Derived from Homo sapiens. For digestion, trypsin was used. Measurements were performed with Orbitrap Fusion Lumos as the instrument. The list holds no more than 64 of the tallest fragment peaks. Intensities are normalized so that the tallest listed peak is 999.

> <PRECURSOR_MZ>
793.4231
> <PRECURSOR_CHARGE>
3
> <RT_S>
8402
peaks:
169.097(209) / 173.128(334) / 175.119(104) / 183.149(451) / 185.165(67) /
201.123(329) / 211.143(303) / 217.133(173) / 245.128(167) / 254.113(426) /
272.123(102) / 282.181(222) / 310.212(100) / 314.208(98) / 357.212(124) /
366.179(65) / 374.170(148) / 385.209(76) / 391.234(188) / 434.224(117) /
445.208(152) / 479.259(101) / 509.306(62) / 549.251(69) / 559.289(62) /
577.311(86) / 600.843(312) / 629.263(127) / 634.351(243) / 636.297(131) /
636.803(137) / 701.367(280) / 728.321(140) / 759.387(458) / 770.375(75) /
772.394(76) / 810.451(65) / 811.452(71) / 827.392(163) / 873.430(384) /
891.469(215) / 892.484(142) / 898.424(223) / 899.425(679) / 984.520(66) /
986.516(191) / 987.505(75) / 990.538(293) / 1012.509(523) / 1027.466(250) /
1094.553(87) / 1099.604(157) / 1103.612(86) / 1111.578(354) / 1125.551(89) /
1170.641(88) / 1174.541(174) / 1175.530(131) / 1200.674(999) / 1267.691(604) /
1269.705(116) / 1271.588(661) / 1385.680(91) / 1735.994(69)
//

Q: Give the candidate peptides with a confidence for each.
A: IDHLSFGELVPAIINPLDGTEK
Match probability: 99%
Lower-ranked matches: none close

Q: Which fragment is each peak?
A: 201.123 (a(2)+), 282.181 (internal-PAI), 310.212 (internal-LVP), 366.179 (b(3)+), 434.224 (y(4)+), 479.259 (b(4)+), 509.306 (internal-PAIIN), 549.251 (y(5)+), 577.311 (y(11)-NH3++), 634.351 (y(12)++), 759.387 (y(7)+), 770.375 (b(7)+), 810.451 (b(15)++), 873.430 (y(8)+), 899.425 (b(8)+), 984.520 (a(9)+), 986.516 (y(9)+), 1012.509 (b(9)+), 1099.604 (y(10)+), 1111.578 (b(10)+), 1170.641 (y(11)+), 1267.691 (y(12)+)
Likely also present: SILPFEAVVC(+57.02)MYR (2+), giving 175.119 (y(1)+), 314.208 (b(3)+), 728.321 (y(5)+), 827.392 (y(6)+), 898.424 (y(7)+), 1027.466 (y(8)+), 1174.541 (y(9)+), 1271.588 (y(10)+)